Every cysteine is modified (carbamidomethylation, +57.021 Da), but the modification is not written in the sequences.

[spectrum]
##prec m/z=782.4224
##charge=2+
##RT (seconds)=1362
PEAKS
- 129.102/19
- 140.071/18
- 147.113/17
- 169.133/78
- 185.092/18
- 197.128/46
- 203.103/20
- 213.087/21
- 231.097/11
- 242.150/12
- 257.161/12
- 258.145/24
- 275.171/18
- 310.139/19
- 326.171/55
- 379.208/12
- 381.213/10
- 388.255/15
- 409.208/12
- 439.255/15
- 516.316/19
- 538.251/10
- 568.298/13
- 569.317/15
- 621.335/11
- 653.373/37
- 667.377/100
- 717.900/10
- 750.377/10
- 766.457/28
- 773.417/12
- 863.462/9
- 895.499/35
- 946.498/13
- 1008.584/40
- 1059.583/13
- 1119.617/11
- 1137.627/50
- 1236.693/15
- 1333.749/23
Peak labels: 667.38 [y(11)^2] | 169.13 [int. PV-CO] | 326.17 [int. PVE] | 1137.63 [y(9)] | 197.13 [int. PV] | 1008.58 [y(8)] | 653.37 [y(5)] | 895.50 [y(7)] | 766.46 [y(6)] | 258.15 [y(2)-NH3] | 1333.75 [y(11)] | 213.09 [b(2)-H2O] | 203.10 [a(2)] | 129.10 [y(1)-H2O] | 516.32 [y(4)] | 310.14 [b(3)-H2O] | 275.17 [y(2)] | 147.11 [y(1)] | 569.32 [y(9)^2] | 439.26 [int. PVEL] | 388.26 [y(3)] | 1236.69 [y(10)] | 568.30 [int. PVELE] | 379.21 [int. LHQ] | 242.15 [int. QI] | 257.16 [y(2)-H2O] | 409.21 [b(4)-H2O] | 773.42 [prec-H2O^2] | 1119.62 [y(9)-H2O] | 231.10 [b(2)] | 717.90 [y(12)^2] | 538.25 [b(5)-H2O]
Candidates, best first:
* ETPVELELHQIQK | secure, 99%
PTMs: none; Mass error: -0.1 ppm; Matched intensity: 89%; Source protein: Transcription termination/antitermination protein NusG (nusG, A3DIY9); Protein positions: 164-176; Organism: Acetivibrio thermocellus

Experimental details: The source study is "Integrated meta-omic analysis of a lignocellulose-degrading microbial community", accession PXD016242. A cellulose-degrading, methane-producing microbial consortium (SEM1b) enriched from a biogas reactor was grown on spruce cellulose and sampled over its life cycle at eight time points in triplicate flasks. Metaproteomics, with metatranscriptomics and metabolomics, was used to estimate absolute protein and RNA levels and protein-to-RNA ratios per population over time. Experimental condition: organism: SEM1b microbial consortium (Ruminiclostridium thermocellum, Coprothermobacter proteolyticus, Methanothermobacter thermautotrophicus and others); material: cells from culture; medium: spruce cellulose medium; time: 13 h. The proteins were cleaved with trypsin. Fragmentation: HCD; instrument: Q Exactive.